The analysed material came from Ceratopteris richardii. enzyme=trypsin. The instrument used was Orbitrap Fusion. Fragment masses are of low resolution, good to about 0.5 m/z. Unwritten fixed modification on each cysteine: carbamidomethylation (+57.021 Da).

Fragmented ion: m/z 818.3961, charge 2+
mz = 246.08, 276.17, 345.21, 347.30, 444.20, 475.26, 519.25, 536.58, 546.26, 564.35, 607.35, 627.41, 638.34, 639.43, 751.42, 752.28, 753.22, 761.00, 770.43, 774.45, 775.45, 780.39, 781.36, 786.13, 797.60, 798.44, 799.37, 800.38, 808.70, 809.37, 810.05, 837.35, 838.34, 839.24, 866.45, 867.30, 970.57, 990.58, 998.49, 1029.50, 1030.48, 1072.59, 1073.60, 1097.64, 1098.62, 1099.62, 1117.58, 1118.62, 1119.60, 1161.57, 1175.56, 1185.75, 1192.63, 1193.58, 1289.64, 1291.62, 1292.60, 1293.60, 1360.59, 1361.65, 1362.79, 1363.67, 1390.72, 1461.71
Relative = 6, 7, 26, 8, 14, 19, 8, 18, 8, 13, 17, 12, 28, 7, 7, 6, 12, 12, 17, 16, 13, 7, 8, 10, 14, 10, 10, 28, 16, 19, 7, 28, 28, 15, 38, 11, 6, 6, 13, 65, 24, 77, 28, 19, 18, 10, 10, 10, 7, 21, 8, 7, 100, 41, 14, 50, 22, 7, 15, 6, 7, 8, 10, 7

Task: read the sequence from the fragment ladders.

The 2+ precursor ion, m/z 818.3961, has neutral mass 1634.778 Da.

y ladder from the C-terminus, baseline water + proton = 19.018:
y2 276.17: +257.15 = a mass that would fit A + W, or C(+57.02) + P, or E + K/Q, or R + T
y3 347.30: +71.13 = A
y4 475.26: +127.96 = K/Q
y5 638.34: +163.08 = Y
y6 751.42: +113.08 = L/I
y7 866.45: +115.03 = D
y8 1029.50: +163.05 = Y
y9 1192.63: +163.13 = Y
y10 1291.62: +98.99 = V
y11 1390.72: +99.10 = V
Delta (MH+ - last y): 245.06 = a mass that would fit M + N

b ions in order from the N-terminus, measured from a proton (1.007):
b2 246.08: +245.07 = a mass that would fit M + N
b3 345.21: +99.13 = V
b4 444.20: +98.99 = V
b5 607.35: +163.15 = Y
b6 770.43: +163.08 = Y
b8 998.49: +228.06 = a mass that would fit D + L/I, or E + V, or M + P, or N + N
b9 1161.57: +163.08 = Y
b10 1289.64: +128.07 = K/Q
b11 1360.59: +70.95 = A
b12 1461.71: +101.12 = T
From the final b ion to the whole peptide (MH+ minus water): 156.06 = R

So far the sequence reads [245.07]VVYYDLY(K/Q)ATR, with masses in place of the unread parts. I and L are not distinguished.

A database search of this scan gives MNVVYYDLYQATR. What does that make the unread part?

The gap of 245.07 is MN, calculated 245.083.
Peptide mass: 1634.776 Da (calculated).

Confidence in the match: near certain
Interpreted peaks: 1192.63 y9; 1029.50 y8; 1291.62 y10; 1193.58 y9 iso1; 866.45 y7; 638.34 y5; 345.21 b3; 1030.48 y8 iso1; 1292.60 y10 iso1; 1161.57 b9; 809.37 prec-H2O++; 475.26 y4; 770.43 b6; 607.35 b5; 1360.59 b11; 444.20 b4; 1289.64 b10; 998.49 b8; 867.30 y7 iso1; 1390.72 y11; 1175.56 y9-NH3; 347.30 y3; 1461.71 b12; 751.42 y6; 639.43 y5 iso1; 276.17 y2; 246.08 b2; 970.57 a8; 1361.65 b11 iso1